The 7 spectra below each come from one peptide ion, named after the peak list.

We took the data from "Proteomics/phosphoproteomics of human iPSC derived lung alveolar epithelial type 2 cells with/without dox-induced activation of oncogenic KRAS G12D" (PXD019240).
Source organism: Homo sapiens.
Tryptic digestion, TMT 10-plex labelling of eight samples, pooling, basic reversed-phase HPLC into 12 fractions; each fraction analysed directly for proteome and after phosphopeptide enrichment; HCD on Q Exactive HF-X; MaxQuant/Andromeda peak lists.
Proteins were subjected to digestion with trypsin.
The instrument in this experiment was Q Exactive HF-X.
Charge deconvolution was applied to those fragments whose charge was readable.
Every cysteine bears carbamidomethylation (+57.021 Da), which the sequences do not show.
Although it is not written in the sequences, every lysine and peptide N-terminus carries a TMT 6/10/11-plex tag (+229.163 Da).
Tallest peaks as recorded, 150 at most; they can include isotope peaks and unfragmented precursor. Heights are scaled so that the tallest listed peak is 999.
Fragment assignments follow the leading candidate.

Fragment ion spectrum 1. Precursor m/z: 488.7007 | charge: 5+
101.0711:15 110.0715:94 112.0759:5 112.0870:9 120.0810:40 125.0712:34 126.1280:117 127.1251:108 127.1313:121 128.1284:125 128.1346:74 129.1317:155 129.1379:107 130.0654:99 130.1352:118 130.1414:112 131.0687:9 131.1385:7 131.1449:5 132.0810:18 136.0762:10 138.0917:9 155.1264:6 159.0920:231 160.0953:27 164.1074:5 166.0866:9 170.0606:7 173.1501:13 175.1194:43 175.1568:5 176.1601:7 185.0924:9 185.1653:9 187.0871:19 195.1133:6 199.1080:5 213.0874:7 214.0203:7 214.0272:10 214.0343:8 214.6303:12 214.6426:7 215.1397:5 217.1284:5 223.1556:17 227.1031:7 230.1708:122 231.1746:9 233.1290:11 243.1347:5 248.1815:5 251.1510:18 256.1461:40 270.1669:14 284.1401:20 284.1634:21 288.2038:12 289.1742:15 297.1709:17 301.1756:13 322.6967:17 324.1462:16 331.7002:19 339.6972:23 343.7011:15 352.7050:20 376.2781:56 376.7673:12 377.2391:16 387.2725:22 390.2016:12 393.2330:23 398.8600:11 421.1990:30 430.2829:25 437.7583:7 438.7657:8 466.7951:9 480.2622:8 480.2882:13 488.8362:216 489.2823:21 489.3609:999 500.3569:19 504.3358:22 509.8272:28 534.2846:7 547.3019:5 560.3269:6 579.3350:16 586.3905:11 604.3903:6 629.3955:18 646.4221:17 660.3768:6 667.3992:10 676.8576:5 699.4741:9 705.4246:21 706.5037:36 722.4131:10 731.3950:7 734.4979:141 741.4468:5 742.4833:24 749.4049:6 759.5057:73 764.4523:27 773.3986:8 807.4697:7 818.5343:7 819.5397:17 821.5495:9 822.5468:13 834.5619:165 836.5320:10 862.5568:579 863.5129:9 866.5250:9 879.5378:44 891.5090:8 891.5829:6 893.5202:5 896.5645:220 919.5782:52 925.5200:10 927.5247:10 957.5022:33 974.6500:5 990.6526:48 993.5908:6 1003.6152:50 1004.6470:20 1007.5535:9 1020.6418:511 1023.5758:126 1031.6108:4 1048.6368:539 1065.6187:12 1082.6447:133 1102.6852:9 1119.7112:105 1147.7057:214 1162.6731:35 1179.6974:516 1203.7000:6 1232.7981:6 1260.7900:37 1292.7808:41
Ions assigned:
- y1 +R, 175.12
- y3 +NK, 646.42
- y4 +L, 759.51
- y5 +H, 896.56
- y6 +W, 1082.64
- y7 +P, 1179.70
- y8 +I, 1292.78
- b1 +F, 377.24
- b2 +K, 734.50
- b3 +Q, 862.56
- b4 +W, 1048.64
- b5 +V, 1147.71
- b6 +I, 1260.79
- y3-17, 629.40
- y4-17, 742.48
- y5-17, 879.54
- y6-17, 1065.62
- y7-17, 1162.67
- b4-17, 1031.61
- a2, 706.50
- a3, 834.56
- a4, 1020.64
- a5, 1119.71
- a6, 1232.80
- internal HL-28, 223.16
- internal HL, 251.15
- internal PW-28, 256.15
- internal PW, 284.14
- internal WH, 324.15
- internal PWH, 421.20
- internal IPWH, 534.28
- Imm-Q, 101.07
- Imm-H, 110.07
- Imm-R-17, 112.09
- Imm-F, 120.08
- Imm-W, 159.09
- tag ion, 230.17
- reporter ion, 126.13
- reporter ion, 127.13
- reporter ion, 127.13
- reporter ion, 128.13
- reporter ion, 128.13
- reporter ion, 129.13
- reporter ion, 129.14
- reporter ion, 130.14
- reporter ion, 130.14
- reporter ion, 131.14
- reporter ion, 131.14
- Imm-W M+1, 160.10
- tag ion M+1, 231.17
Best match: FKQWVIPWHLNKR - high, 99%
Calculated monoisotopic mass: 2438.4672 Da

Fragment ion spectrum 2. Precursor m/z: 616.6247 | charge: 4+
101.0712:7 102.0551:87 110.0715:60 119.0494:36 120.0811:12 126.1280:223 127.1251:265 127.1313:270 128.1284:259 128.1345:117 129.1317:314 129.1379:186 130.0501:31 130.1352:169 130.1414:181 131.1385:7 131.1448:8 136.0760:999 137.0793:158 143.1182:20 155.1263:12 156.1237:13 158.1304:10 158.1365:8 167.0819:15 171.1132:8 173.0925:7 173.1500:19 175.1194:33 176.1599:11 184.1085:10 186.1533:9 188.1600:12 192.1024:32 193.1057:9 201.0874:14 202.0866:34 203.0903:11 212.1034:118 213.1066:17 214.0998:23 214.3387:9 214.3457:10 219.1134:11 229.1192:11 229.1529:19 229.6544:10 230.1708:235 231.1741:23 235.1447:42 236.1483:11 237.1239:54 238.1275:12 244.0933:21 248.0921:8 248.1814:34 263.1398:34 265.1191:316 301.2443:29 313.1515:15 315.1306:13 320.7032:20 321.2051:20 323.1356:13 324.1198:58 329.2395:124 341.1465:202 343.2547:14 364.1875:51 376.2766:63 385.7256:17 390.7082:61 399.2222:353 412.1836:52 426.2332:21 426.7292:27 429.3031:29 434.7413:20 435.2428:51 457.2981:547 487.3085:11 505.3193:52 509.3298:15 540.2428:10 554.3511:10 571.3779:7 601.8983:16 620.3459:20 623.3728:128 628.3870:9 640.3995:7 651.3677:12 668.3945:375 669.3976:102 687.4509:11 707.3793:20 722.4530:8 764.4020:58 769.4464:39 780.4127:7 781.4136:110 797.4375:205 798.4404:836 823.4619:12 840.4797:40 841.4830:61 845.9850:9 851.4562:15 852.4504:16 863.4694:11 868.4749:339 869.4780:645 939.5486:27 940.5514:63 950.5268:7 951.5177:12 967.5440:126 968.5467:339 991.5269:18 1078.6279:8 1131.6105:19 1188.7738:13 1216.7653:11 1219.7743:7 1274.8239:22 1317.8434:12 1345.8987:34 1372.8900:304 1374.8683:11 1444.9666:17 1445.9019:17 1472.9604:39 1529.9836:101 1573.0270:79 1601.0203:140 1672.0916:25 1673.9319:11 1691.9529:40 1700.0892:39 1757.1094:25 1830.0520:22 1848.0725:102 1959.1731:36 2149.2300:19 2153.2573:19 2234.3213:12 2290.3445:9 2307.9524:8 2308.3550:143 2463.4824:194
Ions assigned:
- y1 +K, 376.28
- y2 +E, 505.32
- y3 +D, 620.35
- y4 +S, 707.38
- y5 +G, 764.40
- y6 +V, 863.47
- y8 +GA, 991.53
- b1 +L, 343.25
- b5, 1274.82
- b6^2 +V, 687.45
- b7 +V, 1472.96
- b8 +G, 1529.98
- b9 +A, 1601.02
- b10 +V, 1700.09
- b11 +G, 1757.11
- b13 +SD, 1959.17
- y2-18, 487.31
- a7, 1444.97
- a9, 1573.03
- a10, 1672.09
- p, 2463.48
- Imm-E, 102.06
- tag ion, 230.17
- reporter ion, 126.13
- reporter ion, 127.13
- reporter ion, 127.13
- reporter ion, 128.13
- reporter ion, 128.13
- reporter ion, 129.13
- reporter ion, 129.14
- reporter ion, 130.14
- reporter ion, 130.14
- reporter ion, 131.14
- reporter ion, 131.14
- tag ion M+1, 231.17
Best match: LKGCKVVGAVGSDEK - fairly high, 90%
Calculated monoisotopic mass: 2462.4702 Da

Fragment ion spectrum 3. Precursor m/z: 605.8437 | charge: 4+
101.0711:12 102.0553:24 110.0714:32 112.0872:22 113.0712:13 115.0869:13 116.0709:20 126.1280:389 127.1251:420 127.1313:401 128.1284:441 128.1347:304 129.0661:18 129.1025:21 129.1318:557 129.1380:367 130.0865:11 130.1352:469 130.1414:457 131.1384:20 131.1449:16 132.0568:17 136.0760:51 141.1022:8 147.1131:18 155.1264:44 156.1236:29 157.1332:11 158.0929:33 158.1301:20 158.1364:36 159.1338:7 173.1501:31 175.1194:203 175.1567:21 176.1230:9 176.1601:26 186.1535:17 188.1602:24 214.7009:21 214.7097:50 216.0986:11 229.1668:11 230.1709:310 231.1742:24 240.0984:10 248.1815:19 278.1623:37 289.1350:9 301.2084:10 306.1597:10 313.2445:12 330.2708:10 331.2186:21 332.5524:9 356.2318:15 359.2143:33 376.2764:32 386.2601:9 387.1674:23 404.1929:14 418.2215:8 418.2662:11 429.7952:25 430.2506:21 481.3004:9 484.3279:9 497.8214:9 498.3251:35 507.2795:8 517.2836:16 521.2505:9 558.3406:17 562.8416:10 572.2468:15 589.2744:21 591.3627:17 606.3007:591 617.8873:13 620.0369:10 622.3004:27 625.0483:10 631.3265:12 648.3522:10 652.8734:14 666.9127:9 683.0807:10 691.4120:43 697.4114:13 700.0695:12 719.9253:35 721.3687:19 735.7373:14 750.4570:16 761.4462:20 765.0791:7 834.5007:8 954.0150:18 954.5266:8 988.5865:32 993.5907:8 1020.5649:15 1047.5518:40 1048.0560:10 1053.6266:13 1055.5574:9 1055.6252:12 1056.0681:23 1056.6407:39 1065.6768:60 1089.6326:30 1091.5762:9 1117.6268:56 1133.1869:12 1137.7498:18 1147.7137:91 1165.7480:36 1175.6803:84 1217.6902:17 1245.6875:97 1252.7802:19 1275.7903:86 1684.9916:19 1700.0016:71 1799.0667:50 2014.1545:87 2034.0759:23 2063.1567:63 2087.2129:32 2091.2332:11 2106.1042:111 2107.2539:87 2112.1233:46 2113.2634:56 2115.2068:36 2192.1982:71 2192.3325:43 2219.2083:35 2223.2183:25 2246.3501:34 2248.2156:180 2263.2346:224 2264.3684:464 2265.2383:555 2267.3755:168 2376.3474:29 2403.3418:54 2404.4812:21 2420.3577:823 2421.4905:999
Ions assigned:
- y1 +R, 175.12
- y2 +M, 306.16
- y4 +NT, 521.25
- y5 +T, 622.30
- y6 +V, 721.37
- y8 +PK, 1175.68
- b1 +E, 359.21
- b2 +A, 430.25
- b3 +S, 517.28
- b4 +N, 631.33
- b5 +K, 988.59
- b6 +E, 1117.63
- b7 +Q, 1245.69
- b9 +PK, 1700.00
- b10 +V, 1799.07
- b12 +TN, 2014.15
- b13 +T, 2115.21
- y1-17, 158.09
- y2-17, 289.14
- a1, 331.22
- a6, 1089.63
- a7, 1217.69
- a13, 2087.21
- p, 2420.36
- Imm-Q, 101.07
- Imm-E, 102.06
- Imm-R-17, 112.09
- tag ion, 230.17
- reporter ion, 126.13
- reporter ion, 127.13
- reporter ion, 127.13
- reporter ion, 128.13
- reporter ion, 128.13
- reporter ion, 129.13
- reporter ion, 129.14
- reporter ion, 130.14
- reporter ion, 130.14
- reporter ion, 131.14
- reporter ion, 131.14
- y1 M+1, 176.12
- tag ion M+1, 231.17
Best match: EASNKEQPKVTNTMR - fairly high, 90%
Calculated monoisotopic mass: 2419.3462 Da

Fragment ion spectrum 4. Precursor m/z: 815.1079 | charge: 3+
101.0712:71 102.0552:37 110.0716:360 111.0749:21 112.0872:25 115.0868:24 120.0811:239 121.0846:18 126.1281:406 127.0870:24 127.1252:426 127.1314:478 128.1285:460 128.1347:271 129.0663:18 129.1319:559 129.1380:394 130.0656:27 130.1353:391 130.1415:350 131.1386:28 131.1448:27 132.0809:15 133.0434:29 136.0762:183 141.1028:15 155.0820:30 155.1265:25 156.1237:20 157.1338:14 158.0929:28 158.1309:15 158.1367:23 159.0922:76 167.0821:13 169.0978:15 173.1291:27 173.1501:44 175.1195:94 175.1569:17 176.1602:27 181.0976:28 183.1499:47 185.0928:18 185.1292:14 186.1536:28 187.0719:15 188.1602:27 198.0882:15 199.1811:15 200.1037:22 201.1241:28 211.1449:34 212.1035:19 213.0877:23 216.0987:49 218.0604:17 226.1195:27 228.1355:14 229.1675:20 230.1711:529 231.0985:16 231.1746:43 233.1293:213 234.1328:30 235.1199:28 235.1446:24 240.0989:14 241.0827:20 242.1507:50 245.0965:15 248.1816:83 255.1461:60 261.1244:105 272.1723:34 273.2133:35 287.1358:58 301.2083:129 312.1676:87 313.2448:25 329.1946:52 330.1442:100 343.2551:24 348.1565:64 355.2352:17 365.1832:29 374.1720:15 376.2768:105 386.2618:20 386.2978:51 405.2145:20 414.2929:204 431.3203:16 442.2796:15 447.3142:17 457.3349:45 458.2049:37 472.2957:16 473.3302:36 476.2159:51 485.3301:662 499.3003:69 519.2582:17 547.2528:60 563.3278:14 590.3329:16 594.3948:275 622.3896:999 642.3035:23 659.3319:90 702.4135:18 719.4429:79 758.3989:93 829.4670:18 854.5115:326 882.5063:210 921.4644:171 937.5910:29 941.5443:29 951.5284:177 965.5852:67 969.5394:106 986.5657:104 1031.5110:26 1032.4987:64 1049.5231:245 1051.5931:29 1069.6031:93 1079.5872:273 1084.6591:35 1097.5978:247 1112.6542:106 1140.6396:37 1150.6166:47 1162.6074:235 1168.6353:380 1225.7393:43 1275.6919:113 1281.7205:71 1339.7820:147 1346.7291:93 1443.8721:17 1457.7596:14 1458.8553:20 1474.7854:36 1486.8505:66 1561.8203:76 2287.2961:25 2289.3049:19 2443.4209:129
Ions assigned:
- y1 +R, 175.12
- y2 +P, 272.17
- y3 +G, 329.19
- y4 +L, 442.28
- y5 +G, 499.30
- y6 +C, 659.33
- y7 +V, 758.40
- y8 +Y, 921.46
- y9 +Q, 1049.52
- y10 +I, 1162.61
- y11 +L, 1275.69
- y12 +A, 1346.73
- y13 +Q, 1474.79
- y14 +S, 1561.82
- b1 +A, 301.21
- b2 +I, 414.29
- b3 +A, 485.33
- b4 +H, 622.39
- b5 +P, 719.44
- b6 +Y, 882.51
- b7 +S, 969.54
- b8 +Q, 1097.60
- b9 +A, 1168.64
- b10 +L, 1281.72
- y1-17, 158.09
- y2-17, 255.15
- y3-17, 312.17
- y6-17, 642.30
- y9-17, 1032.50
- y13-17, 1457.76
- b7-18, 951.53
- b8-18, 1079.59
- b9-18, 1150.62
- a1, 273.21
- a2, 386.30
- a3, 457.33
- a4, 594.39
- a6, 854.51
- a7, 941.54
- a8, 1069.60
- a9, 1140.64
- internal GP-28, 127.09
- internal GP, 155.08
- internal IA-28, 157.13
- internal IA, 185.13
- internal SQ-18, 198.09
- internal QA, 200.10
- internal SQ, 216.10
- internal CG, 218.06
- internal GLG, 228.14
- internal PY-28, 233.13
- internal HP, 235.12
- internal IQ, 242.15
- internal PY, 261.12
- internal SQA, 287.14
- internal PYS-18, 330.14
- internal PYS, 348.16
- internal LIQ, 355.24
- internal IQY, 405.21
- internal PYSQ, 476.22
- internal PYSQA, 547.25
- Imm-Q, 101.07
- Imm-H, 110.07
- Imm-R-17, 112.09
- Imm-C(cam), 133.04
- Imm-Y, 136.08
- tag ion, 230.17
- reporter ion, 126.13
- reporter ion, 127.13
- reporter ion, 127.13
- reporter ion, 128.13
- reporter ion, 128.13
- reporter ion, 129.13
- reporter ion, 129.14
- reporter ion, 130.14
- reporter ion, 130.14
- reporter ion, 131.14
- reporter ion, 131.14
- Imm-H M+1, 111.07
- tag ion M+1, 231.17
- internal PY-28 M+1, 234.13
Best match: AIAHPYSQALIQYVCGLGPR - high, 99%
Calculated monoisotopic mass: 2442.3045 Da

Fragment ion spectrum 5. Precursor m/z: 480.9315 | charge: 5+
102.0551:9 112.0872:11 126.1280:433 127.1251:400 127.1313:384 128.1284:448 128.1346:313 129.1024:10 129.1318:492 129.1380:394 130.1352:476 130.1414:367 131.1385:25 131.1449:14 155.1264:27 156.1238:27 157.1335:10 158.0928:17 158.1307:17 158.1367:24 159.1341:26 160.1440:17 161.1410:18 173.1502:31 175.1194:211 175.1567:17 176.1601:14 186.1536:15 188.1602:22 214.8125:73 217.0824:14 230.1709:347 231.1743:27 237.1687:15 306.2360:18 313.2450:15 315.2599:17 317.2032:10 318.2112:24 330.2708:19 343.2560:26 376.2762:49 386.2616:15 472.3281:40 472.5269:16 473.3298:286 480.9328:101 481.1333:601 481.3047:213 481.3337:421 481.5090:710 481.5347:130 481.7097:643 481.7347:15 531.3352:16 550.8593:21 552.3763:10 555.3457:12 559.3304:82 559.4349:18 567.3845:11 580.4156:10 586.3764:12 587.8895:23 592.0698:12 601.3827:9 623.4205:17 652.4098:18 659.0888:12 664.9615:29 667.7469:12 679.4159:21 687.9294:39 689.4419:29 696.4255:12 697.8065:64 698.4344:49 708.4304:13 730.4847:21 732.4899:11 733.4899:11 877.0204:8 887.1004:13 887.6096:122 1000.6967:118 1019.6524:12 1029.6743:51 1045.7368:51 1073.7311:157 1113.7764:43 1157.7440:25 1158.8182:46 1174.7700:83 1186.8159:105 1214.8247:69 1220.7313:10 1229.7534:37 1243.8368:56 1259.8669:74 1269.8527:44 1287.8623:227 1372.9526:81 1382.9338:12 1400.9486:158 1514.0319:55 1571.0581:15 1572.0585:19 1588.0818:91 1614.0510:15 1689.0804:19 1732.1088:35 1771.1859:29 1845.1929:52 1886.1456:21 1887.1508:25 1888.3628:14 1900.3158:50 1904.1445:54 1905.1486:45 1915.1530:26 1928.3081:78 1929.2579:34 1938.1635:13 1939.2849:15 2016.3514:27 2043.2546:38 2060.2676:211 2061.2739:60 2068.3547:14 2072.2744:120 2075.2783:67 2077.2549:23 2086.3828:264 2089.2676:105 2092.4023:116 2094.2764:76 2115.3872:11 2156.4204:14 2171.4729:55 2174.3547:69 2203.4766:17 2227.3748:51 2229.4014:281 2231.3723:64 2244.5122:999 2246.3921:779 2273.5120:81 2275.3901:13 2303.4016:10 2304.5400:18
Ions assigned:
- y1 +K, 376.28
- y2 +P, 473.33
- y2^2, 237.17
- y4 +GK, 887.61
- y5 +L, 1000.70
- y6 +L, 1113.78
- y7 +T, 1214.82
- b3 +KKE, 1073.73
- b4 +L, 1186.82
- b5 +T, 1287.86
- b6 +L, 1400.95
- b7 +L, 1514.03
- b8 +G, 1571.06
- b9 +K, 1928.31
- b5-18, 1269.85
- b6-18, 1382.93
- a1, 559.43
- a3, 1045.74
- a4, 1158.82
- a5, 1259.87
- a6, 1372.95
- a9, 1900.32
- p^5, 480.93
- Imm-E, 102.06
- tag ion, 230.17
- reporter ion, 126.13
- reporter ion, 127.13
- reporter ion, 127.13
- reporter ion, 128.13
- reporter ion, 128.13
- reporter ion, 129.13
- reporter ion, 129.14
- reporter ion, 130.14
- reporter ion, 130.14
- reporter ion, 131.14
- reporter ion, 131.14
- tag ion M+1, 231.17
- b8 M+1, 1572.06
Best match: KKELTLLGKPK - high, 99%
Calculated monoisotopic mass: 2399.6218 Da

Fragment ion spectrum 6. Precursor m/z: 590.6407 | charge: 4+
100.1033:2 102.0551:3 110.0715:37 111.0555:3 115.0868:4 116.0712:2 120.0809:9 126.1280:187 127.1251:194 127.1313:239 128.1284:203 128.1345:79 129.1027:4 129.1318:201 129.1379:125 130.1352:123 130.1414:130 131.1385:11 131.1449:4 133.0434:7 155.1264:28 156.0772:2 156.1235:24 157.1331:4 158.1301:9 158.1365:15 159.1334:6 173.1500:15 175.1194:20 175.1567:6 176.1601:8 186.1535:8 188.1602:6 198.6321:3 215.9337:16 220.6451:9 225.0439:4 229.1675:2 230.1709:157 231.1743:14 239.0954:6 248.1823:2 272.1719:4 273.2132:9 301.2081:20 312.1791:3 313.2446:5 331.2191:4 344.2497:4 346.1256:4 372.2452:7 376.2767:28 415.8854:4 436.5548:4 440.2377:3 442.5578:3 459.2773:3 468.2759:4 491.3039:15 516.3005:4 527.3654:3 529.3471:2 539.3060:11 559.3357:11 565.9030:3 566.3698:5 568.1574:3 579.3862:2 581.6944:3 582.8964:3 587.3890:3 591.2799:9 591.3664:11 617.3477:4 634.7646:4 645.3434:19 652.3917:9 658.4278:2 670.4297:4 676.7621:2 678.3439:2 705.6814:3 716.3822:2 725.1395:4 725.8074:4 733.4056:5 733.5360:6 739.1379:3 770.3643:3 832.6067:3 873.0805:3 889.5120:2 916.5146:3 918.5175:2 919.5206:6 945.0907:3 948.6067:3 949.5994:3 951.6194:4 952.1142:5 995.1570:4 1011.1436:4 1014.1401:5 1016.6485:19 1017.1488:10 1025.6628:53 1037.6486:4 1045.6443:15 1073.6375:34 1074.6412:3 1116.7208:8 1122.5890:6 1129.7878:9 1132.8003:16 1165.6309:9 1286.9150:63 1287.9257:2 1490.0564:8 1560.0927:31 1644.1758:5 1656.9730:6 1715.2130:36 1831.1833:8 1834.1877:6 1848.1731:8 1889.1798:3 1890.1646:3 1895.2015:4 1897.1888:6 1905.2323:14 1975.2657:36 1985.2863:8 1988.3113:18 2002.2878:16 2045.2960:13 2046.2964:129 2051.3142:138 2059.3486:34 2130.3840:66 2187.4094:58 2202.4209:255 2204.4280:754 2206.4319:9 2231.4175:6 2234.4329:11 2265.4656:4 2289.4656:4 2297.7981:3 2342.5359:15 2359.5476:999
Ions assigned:
- y1 +K, 376.28
- y2 +K, 733.54
- y3 +V, 832.61
- y5 +PK, 1286.92
- y6 +K, 1644.18
- y7 +A, 1715.21
- y10 +SGE, 1988.31
- y11 +A, 2059.35
- b1 +A, 301.21
- b2 +A, 372.25
- b3 +S, 459.28
- b4 +G, 516.30
- b5 +E, 645.34
- b6 +A, 716.38
- b7 +K, 1073.64
- a1, 273.21
- a2, 344.25
- a5, 617.35
- a7, 1045.64
- p, 2359.55
- Imm-E, 102.06
- tag ion, 230.17
- reporter ion, 126.13
- reporter ion, 127.13
- reporter ion, 127.13
- reporter ion, 128.13
- reporter ion, 128.13
- reporter ion, 129.13
- reporter ion, 129.14
- reporter ion, 130.14
- reporter ion, 130.14
- reporter ion, 131.14
- reporter ion, 131.14
- tag ion M+1, 231.17
- b7 M+1, 1074.64
- y5 M+1, 1287.93
Best match: AASGEAKPKVKK - fairly high, 90%
Calculated monoisotopic mass: 2358.5337 Da

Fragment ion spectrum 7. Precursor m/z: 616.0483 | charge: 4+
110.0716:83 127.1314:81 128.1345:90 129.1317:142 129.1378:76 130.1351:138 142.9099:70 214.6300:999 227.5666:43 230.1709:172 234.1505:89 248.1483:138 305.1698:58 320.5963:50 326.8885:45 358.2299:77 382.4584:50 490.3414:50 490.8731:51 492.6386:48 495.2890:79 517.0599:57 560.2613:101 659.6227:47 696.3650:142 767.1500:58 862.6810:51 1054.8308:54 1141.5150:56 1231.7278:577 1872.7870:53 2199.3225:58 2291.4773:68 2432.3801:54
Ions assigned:
- y5, 560.26
- b1 +Q, 358.23
- b2 +H, 495.29
- b2^2, 248.15
- b3^2 +N, 305.17
- b4 +S, 696.37
- Imm-H, 110.07
- tag ion, 230.17
- reporter ion, 127.13
- reporter ion, 128.13
- reporter ion, 129.13
- reporter ion, 129.14
- reporter ion, 130.14
Best match: QHNSCTTENKNEPCGAR - fairly high, 90%
Calculated monoisotopic mass: 2460.1640 Da